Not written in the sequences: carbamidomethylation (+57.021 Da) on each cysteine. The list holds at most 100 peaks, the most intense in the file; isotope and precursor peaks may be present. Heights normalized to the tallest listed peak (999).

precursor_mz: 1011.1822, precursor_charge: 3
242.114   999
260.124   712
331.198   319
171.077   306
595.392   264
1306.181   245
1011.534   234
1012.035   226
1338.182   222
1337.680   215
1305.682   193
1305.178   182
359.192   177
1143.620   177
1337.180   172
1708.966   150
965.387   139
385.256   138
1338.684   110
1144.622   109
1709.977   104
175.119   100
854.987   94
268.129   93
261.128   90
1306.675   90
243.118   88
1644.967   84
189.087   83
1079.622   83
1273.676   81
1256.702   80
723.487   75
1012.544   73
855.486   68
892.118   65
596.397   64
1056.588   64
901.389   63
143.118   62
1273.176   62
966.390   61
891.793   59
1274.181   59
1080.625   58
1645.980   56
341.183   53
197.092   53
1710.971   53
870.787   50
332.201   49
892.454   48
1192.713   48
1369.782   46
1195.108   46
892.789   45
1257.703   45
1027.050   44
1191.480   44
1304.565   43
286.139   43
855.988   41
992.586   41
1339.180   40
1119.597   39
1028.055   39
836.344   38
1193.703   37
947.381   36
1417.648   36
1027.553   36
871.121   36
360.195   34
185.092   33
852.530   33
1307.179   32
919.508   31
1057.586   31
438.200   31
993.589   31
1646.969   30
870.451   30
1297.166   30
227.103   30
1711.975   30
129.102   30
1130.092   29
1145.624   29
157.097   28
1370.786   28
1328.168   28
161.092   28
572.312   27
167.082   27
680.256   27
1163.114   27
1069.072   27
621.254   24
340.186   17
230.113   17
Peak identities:
mz,ion
157.097,internal PS-CO
161.092,a2
167.082,internal PS-H2O
171.077,b2-H2O
175.119,y1
185.092,internal PS
189.087,b2
227.103,internal EP
242.114,b3-H2O
243.118,b3-H2O+i
260.124,b3
261.128,b3+i
268.129,internal PST-H2O
286.139,internal PST
331.198,a4
332.201,a4+i
340.186,internal PEL
341.183,b4-H2O
359.192,b4
360.195,b4+i
385.256,y3
572.312,y10²⁺
595.392,y5
596.397,y5+i
621.254,internal PSTSTM[Oxidation]
723.487,y6
852.530,y7
854.987,y15²⁺
855.486,y15²⁺+i
855.988,y15²⁺+2i
919.508,y16²⁺
992.586,y9-CH4SO
993.589,y9-CH4SO+i
1027.050,y18²⁺
1027.553,y18²⁺+i
1028.055,y18²⁺+2i
1056.588,y9
1057.586,y9+i
1079.622,y10-CH4SO
1080.625,y10-CH4SO+i
1143.620,y10
1144.622,y10+i
1145.624,y10+2i
1256.702,y11
1257.703,y11+i
1305.178,y24-CH4SO²⁺
1305.682,y24-CH4SO²⁺+i
1306.181,y24-CH4SO²⁺+2i
1306.675,y24-CH4SO²⁺+3i
1328.168,y24-H2O²⁺
1337.180,y24²⁺
1337.680,y24²⁺+i
1338.182,y24²⁺+2i
1338.684,y24²⁺+3i
1369.782,y12
1370.786,y12+i
1644.967,y15-CH4SO
1645.980,y15-CH4SO+i
1646.969,y15-CH4SO+2i
1708.966,y15
1709.977,y15+i
1710.971,y15+2i
1711.975,y15+3i
Leading candidate: TSAVPSTSTM[Oxidation]SQEPELLISGM[Oxidation]EKPLPLR
Confidence: high
Theoretical neutral mass: 3030.5253 Da | Precursor mass error: -0.2 ppm | Share of listed intensity explained: 77% | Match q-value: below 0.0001 | Taxon: Homo sapiens | Precursor neutral mass: 3030.525 Da | Residues the ladder does not order: T1-S2, P5-M10, S11-Q12, P14-L16, G20-M21, P24-L25, P26-L27

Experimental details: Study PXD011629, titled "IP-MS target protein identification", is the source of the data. The proteins underwent trypsin digestion. Ion dissociation was performed by HCD.